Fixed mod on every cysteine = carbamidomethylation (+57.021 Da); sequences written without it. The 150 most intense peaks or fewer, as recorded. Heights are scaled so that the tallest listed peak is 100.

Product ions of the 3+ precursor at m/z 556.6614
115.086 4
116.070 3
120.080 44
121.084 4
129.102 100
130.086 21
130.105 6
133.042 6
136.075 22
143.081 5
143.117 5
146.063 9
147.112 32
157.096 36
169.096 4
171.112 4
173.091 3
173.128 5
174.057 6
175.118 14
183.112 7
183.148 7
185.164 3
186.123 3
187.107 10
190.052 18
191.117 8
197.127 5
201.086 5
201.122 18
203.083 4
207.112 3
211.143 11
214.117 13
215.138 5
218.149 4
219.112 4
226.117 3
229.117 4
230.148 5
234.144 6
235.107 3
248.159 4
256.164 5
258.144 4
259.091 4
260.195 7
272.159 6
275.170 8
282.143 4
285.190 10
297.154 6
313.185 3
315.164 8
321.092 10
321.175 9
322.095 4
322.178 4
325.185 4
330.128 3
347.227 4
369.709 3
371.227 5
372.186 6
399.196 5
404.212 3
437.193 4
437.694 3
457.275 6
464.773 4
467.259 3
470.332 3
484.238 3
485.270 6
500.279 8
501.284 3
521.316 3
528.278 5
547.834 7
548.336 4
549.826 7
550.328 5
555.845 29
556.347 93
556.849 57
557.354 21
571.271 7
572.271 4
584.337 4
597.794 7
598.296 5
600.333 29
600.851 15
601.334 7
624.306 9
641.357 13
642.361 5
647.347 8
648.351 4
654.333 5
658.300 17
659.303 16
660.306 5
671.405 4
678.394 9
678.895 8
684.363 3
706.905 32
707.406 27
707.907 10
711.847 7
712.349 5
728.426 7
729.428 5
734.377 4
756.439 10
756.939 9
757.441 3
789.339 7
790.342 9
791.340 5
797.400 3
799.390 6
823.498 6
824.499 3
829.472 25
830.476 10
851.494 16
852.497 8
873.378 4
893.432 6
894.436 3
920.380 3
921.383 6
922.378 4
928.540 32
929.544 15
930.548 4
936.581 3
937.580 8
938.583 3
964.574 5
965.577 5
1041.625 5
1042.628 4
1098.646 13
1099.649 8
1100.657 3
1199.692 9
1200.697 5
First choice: GVVGGVTGIVTKPVEGAK (near certain)
Calculated monoisotopic mass: 1666.9618 Da
Intensity explained: 43%
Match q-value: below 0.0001
Taxon: Sparus aurata
Observed mass: 1666.962 Da
Peaks accounted for:
  129.102 a2
  130.086 y1-NH3
  130.105 a2 iso1
  143.117 int GI-CO
  147.112 y1
  157.096 b2
  171.112 int GI
  197.127 int PV
  201.122 y2-NH3
  214.117 int VGG
  218.149 y2
  229.117 int VE
  230.148 int TK
  256.164 b3
  258.144 y3-NH3
  272.159 int TGI
  275.170 y3
  285.190 a4
  313.185 b4
  315.164 int GGVT
  371.227 int VTGI
  404.212 y4
  464.773 y9 2+
  485.270 y5-H2O
  521.316 y10 2+
  549.826 y11 2+
  550.328 y11 2+ iso1
  600.333 y6
  601.334 y6 iso1
  678.394 y14 2+
  678.895 y14 2+ iso1
  706.905 y15 2+
  707.406 y15 2+ iso1
  707.907 y15 2+ iso2
  728.426 y7
  729.428 y7 iso1
  756.439 y16 2+
  756.939 y16 2+ iso1
  757.441 y16 2+ iso2
  829.472 y8
  830.476 y8 iso1
  928.540 y9
  929.544 y9 iso1
  930.548 y9 iso2
  1041.625 y10
  1042.628 y10 iso1
  1098.646 y11
  1099.649 y11 iso1
  1100.657 y11 iso2
  1199.692 y12
  1200.697 y12 iso1

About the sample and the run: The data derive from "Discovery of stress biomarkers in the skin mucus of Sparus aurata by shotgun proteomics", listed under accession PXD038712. Taxon: Sparus aurata. Conditions of this sample: material: skin mucus; treatment: hypoxia. Cleavage enzyme: trypsin. Instrument = Q Exactive.